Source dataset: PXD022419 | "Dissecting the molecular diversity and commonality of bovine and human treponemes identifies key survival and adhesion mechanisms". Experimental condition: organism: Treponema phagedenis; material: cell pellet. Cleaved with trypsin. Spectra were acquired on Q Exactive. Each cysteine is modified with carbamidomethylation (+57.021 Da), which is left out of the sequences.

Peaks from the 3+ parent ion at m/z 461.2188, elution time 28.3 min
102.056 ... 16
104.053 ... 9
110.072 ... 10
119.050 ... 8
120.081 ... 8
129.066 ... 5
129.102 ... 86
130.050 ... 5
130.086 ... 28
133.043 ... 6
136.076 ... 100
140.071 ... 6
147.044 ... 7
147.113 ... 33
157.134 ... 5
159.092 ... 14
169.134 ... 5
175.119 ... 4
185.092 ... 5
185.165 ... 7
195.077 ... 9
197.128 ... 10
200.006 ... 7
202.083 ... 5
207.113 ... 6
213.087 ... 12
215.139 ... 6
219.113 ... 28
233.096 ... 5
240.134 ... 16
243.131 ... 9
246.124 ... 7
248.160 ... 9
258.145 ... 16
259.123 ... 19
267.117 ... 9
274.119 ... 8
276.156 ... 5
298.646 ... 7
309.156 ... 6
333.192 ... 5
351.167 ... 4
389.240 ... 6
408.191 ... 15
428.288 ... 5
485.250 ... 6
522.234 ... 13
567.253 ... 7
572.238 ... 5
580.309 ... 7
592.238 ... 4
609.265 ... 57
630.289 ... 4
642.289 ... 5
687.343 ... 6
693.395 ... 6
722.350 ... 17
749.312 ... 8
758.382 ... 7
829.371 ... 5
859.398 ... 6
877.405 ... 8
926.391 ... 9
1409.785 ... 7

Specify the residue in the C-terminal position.
K (lysine).

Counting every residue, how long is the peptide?
The peptide has 11 residues.

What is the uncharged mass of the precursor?
1380.635 Da, i.e. (m/z − 1.00728) × 3.

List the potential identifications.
{"EKSWELSNCTK": 0.99}

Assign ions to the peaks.
147.113 -> y1; 248.160 -> y2; 408.191 -> y3; 522.234 -> y4; 609.265 -> y5; 722.350 -> y6; 258.145 -> b2; 129.102 -> y1-18; 130.086 -> y1-17; 592.238 -> y5-17; 240.134 -> b2-18; 642.289 -> b5-18; 102.056 -> a1; 133.043 -> Imm-C(cam); 159.092 -> Imm-W

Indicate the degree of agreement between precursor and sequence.
Error in ppm: +0.1 (calculated m/z 461.2187).

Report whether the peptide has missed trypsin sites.
The peptide has 1, after K2.